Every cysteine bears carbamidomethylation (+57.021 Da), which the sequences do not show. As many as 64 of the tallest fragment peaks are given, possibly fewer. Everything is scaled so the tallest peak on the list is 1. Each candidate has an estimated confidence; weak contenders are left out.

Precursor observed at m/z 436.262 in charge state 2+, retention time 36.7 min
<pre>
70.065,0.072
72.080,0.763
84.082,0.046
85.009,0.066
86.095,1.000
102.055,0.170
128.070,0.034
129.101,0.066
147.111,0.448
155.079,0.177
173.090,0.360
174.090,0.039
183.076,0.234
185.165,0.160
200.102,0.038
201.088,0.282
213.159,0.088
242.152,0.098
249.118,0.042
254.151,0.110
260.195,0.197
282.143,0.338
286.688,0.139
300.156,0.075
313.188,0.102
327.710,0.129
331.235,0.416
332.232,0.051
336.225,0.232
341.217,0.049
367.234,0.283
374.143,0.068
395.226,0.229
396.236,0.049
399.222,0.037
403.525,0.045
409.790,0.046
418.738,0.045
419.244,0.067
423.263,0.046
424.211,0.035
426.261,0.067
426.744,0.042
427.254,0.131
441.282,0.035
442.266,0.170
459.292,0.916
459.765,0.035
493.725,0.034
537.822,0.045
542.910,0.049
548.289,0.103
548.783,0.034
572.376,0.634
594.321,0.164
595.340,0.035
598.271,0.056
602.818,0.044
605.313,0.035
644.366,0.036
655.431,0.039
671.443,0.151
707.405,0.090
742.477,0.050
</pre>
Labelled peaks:
147.111 y1 +K
260.195 y2 +L
331.235 y3 +A
459.292 y4 +Q
572.376 y5 +I
286.688 y5++
671.443 y6 +V
336.225 y6++
742.477 y7 +A
201.088 b2 +EA
300.156 b3 +V
129.101 y1-H2O
441.282 y4-H2O
442.266 y4-NH3
327.710 y6-NH3++
183.076 b2-H2O
282.143 b3-H2O
395.226 b4-H2O
594.321 b6-H2O
707.405 b7-H2O
102.055 a1
173.090 a2
427.254 parent-H2O++
185.165 internal-VI-CO
200.102 internal-QA
213.159 internal-VI
313.188 internal-IQA
341.217 internal-VIQ
72.080 immonium V
84.082 immonium K-NH3
86.095 immonium L/I
ID: EAVIQALK
Confidence: highly likely, 90%
Chemical formula: C39H70N10O12
Theoretical neutral mass: 870.5175 Da
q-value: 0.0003
From protein: DNA damage-inducible protein 1 (L484_023749, W9RCT4)
Protein positions: 452-459
Stretches of unproven order: none

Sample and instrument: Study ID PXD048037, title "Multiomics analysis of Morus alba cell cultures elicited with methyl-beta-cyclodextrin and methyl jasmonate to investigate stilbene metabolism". The sample derives from Morus alba. The sample: material: suspension culture cells; extract: total protein, phenol extraction, tryptic digest. Peptides were produced with trypsin as the protease. Note that the data were acquired on 6550 iFunnel Q-TOF LC/MS with CID fragmentation.